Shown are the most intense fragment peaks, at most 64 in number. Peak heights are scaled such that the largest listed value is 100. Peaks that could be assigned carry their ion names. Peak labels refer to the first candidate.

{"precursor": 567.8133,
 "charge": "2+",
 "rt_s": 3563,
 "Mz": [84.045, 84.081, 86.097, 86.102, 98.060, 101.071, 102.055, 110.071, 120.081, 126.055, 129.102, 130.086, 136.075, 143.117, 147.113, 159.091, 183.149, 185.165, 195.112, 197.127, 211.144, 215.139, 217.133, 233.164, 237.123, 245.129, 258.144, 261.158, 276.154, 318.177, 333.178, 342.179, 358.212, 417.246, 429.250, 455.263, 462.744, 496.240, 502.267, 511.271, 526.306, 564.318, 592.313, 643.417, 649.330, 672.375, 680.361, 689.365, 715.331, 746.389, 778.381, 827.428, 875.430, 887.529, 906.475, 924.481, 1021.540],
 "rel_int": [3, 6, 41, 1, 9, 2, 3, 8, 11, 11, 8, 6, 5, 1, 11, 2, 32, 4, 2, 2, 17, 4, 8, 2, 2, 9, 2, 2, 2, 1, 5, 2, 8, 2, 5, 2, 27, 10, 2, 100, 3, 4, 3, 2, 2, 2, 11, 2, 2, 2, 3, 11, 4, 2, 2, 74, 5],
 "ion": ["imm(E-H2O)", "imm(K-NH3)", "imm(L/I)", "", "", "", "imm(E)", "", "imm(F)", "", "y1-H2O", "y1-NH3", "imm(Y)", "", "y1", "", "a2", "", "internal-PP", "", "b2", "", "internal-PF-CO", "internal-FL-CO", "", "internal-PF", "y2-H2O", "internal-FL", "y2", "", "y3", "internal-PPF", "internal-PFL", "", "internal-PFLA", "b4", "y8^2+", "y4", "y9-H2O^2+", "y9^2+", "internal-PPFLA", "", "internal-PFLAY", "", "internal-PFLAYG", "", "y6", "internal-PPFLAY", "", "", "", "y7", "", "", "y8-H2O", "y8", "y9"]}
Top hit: IPPFLAYGEK [0.99]
Elemental formula: C56H83N11O14; Monoisotopic mass: 1133.6121 Da; Mass error: -0.0 ppm; Explained intensity: 86%; Bond coverage: 8 of 9; Species: Homo sapiens; Neutral mass: 1133.612 Da; Residues whose order the peaks leave open: L5-A6

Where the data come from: Sample source (organism): Homo sapiens. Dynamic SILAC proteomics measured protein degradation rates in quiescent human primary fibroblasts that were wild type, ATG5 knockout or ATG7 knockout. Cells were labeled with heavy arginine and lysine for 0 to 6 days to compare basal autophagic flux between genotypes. Experimental condition: strain: HCA2-hTert; material: primary fibroblasts; genotype: ATG7 knockout; treatment: heavy SILAC labeling (13C6 Arg, 13C6 Lys); time: 2 days of labeling; medium: SILAC MEM with 15% dialyzed FBS; setting: confluent quiescent culture. Fragmented using HCD.